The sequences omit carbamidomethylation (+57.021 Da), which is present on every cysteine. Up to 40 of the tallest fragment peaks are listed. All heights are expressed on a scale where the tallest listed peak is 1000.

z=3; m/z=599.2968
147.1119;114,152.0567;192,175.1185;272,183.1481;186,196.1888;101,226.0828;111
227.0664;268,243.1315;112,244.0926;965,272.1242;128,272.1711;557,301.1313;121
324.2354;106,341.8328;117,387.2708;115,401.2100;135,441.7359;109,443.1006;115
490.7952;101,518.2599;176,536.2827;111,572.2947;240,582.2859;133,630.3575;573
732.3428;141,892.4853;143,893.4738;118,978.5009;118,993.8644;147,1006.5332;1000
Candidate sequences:
1. DQVFYHNYVNELVR 0.99
Modified residues: none | Monoisotopic mass: 1794.8689 Da | Explained intensity: 57% | Cleavages seen: 7 of 13 | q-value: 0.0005 | Source protein: Rho-GAP domain-containing protein (srgp-1, Q19370) | Species: Caenorhabditis elegans
Peaks accounted for: 175.1185: y1, 226.0828: b2-H2O, 227.0664: b2-NH3, 243.1315: int EL, 244.0926: b2, 301.1313: int YH, 387.2708: y3, 572.2947: y9++, 630.3575: y5, 892.4853: y7, 1006.5332: y8

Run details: The sample analysed here came from Caenorhabditis elegans. RNA pulldown study to find proteins that read 5-methylcytosine (m5C) and its oxidised derivatives (hm5C, hm5Cm, f5C) in C. elegans. Biotinylated RNA baits carrying modified cytosines in single-strand, double-strand and loop contexts were incubated with whole-worm lysates from gravid adults, with beads-only and unmodified-C baits as controls, in biological triplicate. Conditions of this sample: material: whole worm lysate, RNA bait pulldown; time: gravid adult; medium: NGM plates with E. coli HB101. Protease used: trypsin. The mass spectrometer used for acquisition was Q Exactive. Multiply charged fragments may be listed at their singly charged m/z, since the data were charge-deconvoluted.